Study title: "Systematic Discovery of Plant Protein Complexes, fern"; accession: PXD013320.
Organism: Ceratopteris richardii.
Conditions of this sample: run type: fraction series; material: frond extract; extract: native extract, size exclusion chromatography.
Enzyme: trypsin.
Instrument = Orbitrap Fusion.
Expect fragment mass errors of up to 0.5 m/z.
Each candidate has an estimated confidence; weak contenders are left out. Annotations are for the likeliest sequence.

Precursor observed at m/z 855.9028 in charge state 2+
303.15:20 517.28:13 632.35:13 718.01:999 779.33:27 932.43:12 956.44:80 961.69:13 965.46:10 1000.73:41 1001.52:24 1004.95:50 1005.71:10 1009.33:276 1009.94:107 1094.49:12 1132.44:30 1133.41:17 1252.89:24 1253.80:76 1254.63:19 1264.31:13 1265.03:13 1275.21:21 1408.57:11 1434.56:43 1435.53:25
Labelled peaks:
- y(2), 303.15
- y(4), 517.28
- y(5), 632.35
- y(6), 779.33
- y(8), 965.46
- y(13), 1434.56
- y(13)(2+), 718.01
- b(9), 932.43
- b(13), 1408.57
- y(13) isotope, 1435.53
Ranking:
1) YIPGGEESVFDVDQR, 99%
PTMs: none | Monoisotopic mass: 1709.7897 Da | Explained intensity: 59% | From protein: oligopeptidase A (KP509_12G069900, A0A8T2TK49) | Species: Ceratopteris richardii | Residues the ladder does not order: Y1-I2, P3-E7, S8-V9, V12-D13, Q14-R15